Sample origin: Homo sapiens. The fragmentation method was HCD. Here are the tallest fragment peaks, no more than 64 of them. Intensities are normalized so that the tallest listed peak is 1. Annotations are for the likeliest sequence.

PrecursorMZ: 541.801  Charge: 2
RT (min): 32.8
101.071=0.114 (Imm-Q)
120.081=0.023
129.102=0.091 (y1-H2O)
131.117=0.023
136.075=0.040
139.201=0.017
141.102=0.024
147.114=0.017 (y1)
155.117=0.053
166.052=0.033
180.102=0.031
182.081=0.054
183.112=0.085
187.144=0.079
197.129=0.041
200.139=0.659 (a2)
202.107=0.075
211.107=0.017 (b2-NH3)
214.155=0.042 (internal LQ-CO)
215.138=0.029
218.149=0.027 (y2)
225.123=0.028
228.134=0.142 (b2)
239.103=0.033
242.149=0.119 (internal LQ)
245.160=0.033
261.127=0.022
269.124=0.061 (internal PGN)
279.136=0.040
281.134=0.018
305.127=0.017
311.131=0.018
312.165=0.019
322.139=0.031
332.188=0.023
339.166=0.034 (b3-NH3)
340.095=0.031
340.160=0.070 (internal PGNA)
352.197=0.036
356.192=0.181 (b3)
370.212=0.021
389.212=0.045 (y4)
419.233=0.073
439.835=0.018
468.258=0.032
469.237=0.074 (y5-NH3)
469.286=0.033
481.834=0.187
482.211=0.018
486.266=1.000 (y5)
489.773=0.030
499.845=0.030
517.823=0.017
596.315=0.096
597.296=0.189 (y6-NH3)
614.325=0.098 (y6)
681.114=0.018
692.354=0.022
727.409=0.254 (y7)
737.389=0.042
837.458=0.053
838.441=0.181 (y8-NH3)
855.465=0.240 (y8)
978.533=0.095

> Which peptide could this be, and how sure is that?
NLQLQPGNAK - firm

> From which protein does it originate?
Sterol carrier protein 2 (SCP2, P22307), residues 537 to 546.

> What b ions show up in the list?
b2 and b3.